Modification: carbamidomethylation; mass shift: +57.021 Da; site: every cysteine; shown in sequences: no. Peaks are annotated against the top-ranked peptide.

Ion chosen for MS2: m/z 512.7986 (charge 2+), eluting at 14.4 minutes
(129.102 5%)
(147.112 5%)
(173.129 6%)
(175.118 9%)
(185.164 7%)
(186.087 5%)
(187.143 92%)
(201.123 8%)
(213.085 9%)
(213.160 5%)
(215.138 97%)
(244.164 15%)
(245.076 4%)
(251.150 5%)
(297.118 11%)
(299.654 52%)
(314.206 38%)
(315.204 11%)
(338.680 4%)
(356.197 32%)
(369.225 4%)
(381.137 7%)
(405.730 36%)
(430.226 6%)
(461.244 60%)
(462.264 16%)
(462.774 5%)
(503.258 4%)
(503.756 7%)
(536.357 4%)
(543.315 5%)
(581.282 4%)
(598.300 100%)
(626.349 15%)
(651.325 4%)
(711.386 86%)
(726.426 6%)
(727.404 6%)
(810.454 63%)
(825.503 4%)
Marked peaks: y1 +R at 175.118, y4 +GQT at 461.244, y5 +H at 598.300, y5++ at 299.654, y6 +L at 711.386, y6++ at 356.197, y7 +V at 810.454, y7++ at 405.730, b2 +TL at 215.138, b3 +V at 314.206, y5-NH3 at 581.282, a2 at 187.143, internal-LV-CO at 185.164, internal-GQ at 186.087, internal-LV at 213.160, internal-LH at 251.150
Interpretation: TLVLHGQTR
Conf.: 99%
Mods: none
Intensity explained: 80%
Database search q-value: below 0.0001
Organism: Caenorhabditis elegans
Precursor neutral mass: 1023.583 Da

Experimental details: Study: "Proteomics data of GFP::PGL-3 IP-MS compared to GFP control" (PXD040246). The biological material was derived from Caenorhabditis elegans. The sample: material: embryos; treatment: heat stress (26 °C); extract: GFP-Trap immunoprecipitation. The digest was prepared with trypsin. The spectra come from Orbitrap Exploris 480, and fragmentation was by HCD.